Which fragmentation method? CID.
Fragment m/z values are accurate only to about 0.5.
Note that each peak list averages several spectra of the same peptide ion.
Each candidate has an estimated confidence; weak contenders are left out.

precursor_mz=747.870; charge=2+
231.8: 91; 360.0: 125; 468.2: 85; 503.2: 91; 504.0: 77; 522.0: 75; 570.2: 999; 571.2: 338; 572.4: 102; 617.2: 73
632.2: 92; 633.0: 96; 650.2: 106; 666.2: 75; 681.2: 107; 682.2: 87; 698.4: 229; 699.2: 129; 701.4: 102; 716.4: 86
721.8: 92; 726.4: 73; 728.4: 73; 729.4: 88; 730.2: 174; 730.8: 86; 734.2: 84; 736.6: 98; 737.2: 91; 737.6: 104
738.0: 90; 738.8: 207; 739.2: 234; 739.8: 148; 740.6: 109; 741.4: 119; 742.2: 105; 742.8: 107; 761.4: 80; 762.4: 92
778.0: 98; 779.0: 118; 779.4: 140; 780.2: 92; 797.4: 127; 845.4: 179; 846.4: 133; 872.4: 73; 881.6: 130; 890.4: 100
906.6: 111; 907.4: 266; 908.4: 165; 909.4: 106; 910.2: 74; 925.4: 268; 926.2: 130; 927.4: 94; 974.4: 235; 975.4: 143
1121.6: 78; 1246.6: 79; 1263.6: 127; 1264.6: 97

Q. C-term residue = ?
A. Arginine, written R.

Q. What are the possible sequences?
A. GSQTFEFQPIQGR (prob. 99%)

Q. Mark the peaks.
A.
y3	360.0
y5	570.2
y6	698.4
y7	845.4
y8	974.4
y9	1121.6
b6	650.2
b7	797.4
b8	925.4
b11	1263.6
b5-18	503.2
b6-18	632.2
b7-18	779.4
b8-18	907.4
b11-17	1246.6
p-18(2+)	738.8
y5 13C	571.2
b8-18 13C	908.4
y8 13C	975.4
b11 13C	1264.6

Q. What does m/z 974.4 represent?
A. The peak at m/z 974.4 is y8: the last 8 residues (EFQPIQGR), charge 1+.

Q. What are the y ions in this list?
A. y3, y5, y6, y7, y8 and y9.

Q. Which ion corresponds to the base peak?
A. m/z 570.2 corresponds to y5, i.e. the last 5 residues (PIQGR), charge 1+.

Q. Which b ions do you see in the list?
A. b6, b7, b8 and b11.